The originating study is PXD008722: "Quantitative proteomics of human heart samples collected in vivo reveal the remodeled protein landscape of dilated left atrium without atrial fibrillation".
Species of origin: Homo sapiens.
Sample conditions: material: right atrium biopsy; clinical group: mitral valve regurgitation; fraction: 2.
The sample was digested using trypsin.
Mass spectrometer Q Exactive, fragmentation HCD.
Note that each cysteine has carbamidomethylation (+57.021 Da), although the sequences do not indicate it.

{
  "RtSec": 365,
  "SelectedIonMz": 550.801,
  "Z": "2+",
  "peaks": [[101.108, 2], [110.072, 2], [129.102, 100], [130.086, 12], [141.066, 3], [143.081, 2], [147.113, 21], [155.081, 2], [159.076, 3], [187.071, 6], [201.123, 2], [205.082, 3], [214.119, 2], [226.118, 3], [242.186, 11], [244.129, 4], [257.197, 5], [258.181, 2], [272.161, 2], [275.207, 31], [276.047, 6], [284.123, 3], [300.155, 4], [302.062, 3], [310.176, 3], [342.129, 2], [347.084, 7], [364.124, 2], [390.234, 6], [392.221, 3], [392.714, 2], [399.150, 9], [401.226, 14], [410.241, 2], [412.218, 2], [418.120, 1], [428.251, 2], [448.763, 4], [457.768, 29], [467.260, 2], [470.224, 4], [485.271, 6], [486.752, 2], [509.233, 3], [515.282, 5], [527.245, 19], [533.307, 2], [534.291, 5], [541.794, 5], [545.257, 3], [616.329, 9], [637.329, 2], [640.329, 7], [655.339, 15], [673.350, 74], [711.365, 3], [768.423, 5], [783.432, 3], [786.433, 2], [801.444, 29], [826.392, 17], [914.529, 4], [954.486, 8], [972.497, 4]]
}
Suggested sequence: ADIKGPEDKK
Est. probability: 0.99
PTMs: none
Theoretical neutral mass: 1099.5873 Da
Intensity explained: 83%
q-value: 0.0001
What each peak is: 129.102 y1-H2O, 673.350 y6, 275.207 y2, 457.768 y8(2+), 801.444 y7, 147.113 y1, 826.392 b8, 655.339 y6-H2O, 401.226 y7(2+), 130.086 y1-NH3, 242.186 int(IK), 616.329 y5, 399.150 int(GPED), 954.486 b9, 485.271 b5, 187.071 b2, 390.234 y3, 541.794 p-H2O(2+), 515.282 y9(2+), 257.197 y2-H2O, 244.129 int(DK), 448.763 y8-H2O(2+), 914.529 y8, 470.224 int(PEDK), 300.155 b3, 783.432 y7-H2O, 711.365 b7, 284.123 int(GPE), 159.076 a2, 392.221 y7-H2O(2+), 101.108 imm. K, 258.181 y2-NH3, 467.260 b5-H2O, 155.081 int(GP), 412.218 int(KGPE), 428.251 b4, 392.714 y7-NH3(2+), 342.129 int(PED), 272.161 a3, 410.241 b4-H2O